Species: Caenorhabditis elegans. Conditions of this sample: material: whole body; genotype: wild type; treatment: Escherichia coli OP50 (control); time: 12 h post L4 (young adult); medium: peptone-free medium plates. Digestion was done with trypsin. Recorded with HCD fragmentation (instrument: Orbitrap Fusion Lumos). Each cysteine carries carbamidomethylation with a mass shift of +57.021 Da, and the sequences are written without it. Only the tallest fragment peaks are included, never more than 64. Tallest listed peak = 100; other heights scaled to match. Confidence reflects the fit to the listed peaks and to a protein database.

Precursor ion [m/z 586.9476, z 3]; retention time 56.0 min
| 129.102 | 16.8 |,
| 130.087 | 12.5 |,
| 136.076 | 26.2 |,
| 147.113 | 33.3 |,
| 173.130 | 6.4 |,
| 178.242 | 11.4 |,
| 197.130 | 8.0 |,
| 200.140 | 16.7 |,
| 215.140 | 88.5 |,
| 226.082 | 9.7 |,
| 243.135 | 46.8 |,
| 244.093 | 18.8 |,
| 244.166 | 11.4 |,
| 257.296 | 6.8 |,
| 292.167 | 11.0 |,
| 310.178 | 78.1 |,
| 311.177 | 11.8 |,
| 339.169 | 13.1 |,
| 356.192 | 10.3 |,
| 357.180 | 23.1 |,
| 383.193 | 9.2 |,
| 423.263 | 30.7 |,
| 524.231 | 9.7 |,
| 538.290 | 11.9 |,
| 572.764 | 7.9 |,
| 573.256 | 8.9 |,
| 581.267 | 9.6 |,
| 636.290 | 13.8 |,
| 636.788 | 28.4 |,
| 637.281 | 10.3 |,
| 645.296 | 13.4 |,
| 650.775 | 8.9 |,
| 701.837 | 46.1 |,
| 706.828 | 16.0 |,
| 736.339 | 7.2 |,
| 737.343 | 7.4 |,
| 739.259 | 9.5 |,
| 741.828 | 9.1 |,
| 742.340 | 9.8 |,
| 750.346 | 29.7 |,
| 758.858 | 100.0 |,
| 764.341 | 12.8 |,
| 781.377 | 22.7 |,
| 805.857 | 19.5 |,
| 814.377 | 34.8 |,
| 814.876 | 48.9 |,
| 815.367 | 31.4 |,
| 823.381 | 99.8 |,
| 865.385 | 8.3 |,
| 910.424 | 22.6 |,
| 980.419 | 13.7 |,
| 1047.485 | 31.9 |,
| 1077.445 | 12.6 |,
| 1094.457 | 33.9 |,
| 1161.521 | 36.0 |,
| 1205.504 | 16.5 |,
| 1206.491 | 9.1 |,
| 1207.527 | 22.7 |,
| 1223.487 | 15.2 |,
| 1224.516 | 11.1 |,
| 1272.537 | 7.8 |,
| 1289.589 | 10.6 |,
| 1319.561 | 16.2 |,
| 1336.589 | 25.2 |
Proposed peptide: IENLQNHENEDIYK
Confidence: confident
Calculated monoisotopic mass: 1757.8220 Da | Precursor mass error: -0.6 ppm | Matched intensity: 73% | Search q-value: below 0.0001 | Measured neutral mass: 1757.821 Da | Order not shown by the fragments: N9-E10
Peak labels:
ion	m/z
y12 2+	758.858
y13 2+	823.381
a2	215.140
y2	310.178
y13-NH3 2+	814.876
b2	243.135
y11 2+	701.837
y9	1161.521
y13-H2O 2+	814.377
y1	147.113
y8	1047.485
y3	423.263
y12-NH3 2+	750.346
y10-NH3 2+	636.788
immonium Y	136.076
b11	1336.589
b3	357.180
y6	781.377
y7	910.424
internal EN	244.093
y1-H2O	129.102
b11-NH3	1319.561
y10-H2O 2+	636.290
y10 2+	645.296
b3-H2O	339.169
y6-NH3	764.341
y1-NH3	130.087
y4	538.290
y2-H2O	292.167
y10	1289.589
internal NLQ	356.192
internal EN-H2O	226.082
y9 2+	581.267